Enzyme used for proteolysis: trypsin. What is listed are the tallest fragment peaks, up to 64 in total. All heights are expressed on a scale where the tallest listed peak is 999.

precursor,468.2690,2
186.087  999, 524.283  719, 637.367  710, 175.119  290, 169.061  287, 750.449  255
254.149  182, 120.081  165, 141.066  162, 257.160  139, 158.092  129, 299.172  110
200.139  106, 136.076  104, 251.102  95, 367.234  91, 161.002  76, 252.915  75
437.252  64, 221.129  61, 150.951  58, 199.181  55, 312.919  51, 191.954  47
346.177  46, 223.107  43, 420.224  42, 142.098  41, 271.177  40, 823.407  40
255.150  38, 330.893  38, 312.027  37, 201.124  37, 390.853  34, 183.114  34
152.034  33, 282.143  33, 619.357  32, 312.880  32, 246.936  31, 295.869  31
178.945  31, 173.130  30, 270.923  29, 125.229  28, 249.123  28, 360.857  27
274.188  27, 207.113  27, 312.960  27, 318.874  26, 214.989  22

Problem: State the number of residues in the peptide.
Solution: The peptide is 8 residues long.

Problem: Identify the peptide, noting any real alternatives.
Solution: ANIISYVR
Probability: 99%

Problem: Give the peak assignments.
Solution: 175.119 = y1 | 274.188 = y2 | 437.252 = y3 | 524.283 = y4 | 637.367 = y5 | 750.449 = y6 | 186.087 = b2 | 299.172 = b3 | 257.160 = y2-17 | 420.224 = y3-17 | 619.357 = y5-18 | 169.061 = b2-17 | 282.143 = b3-17 | 158.092 = a2 | 271.177 = a3 | 173.130 = int IS-28 | 183.114 = int IS-18 | 201.124 = int IS | 223.107 = int SY-28 | 251.102 = int SY | 136.076 = immonium Y

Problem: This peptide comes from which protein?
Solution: Lysine--tRNA ligase (PTSG_01071, F2TYB2, Salpingoeca rosetta), residues 231 to 238.

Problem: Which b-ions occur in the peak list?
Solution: b2 and b3.

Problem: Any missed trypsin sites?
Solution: The peptide contains none.